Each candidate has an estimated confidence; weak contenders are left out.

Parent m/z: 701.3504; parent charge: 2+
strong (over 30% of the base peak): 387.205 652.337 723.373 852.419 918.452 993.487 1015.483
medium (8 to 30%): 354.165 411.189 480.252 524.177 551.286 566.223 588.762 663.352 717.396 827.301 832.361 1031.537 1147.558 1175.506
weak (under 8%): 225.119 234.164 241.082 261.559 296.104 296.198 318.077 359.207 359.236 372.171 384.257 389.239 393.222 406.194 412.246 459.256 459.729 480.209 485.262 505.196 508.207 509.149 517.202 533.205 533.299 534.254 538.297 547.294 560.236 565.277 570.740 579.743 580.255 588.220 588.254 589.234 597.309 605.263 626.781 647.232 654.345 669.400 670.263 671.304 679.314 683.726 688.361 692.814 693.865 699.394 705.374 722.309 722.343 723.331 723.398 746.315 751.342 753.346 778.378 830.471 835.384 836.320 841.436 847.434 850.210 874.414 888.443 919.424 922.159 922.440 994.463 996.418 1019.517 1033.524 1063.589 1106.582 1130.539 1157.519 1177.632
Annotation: 393.22 [y3 +AFR], 480.25 [y4 +S], 551.29 [y5 +A], 652.34 [y6 +T], 723.37 [y7 +A], 852.42 [y8 +E], 1015.48 [y9 +Y], 1175.51 [y10 +C(cam)], 588.25 [y10++], 387.21 [b3 +LLC(cam)], 679.31 [b5 +YE], 922.44 [b8 +ATA], 534.25 [y5-NH3], 705.37 [y7-H2O], 835.38 [y8-NH3], 1157.52 [y10-H2O], 579.74 [y10-NH3++], 359.21 [a3], 692.81 [prec-NH3++], 524.18 [internal-C(cam)YEA], 566.22 [internal-LC(cam)YE]
Candidate peptides:
#1 LLC(cam)YEATASAFR - very likely, 90%
Precursor mass error: +7.4 ppm
Share of listed intensity explained: 43%
Bonds covered: 8 of 11
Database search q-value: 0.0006
Source protein: Ly6/PLAUR domain-containing protein 4 (Lypd4, Q8BVP6)
Position in protein: 27-38
Neutral mass: 1400.686 Da
Specificity: one end was not made by the enzyme

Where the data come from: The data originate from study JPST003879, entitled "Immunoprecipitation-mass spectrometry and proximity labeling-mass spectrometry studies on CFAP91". Sampled organism(s): Mus musculus. The protease used was trypsin.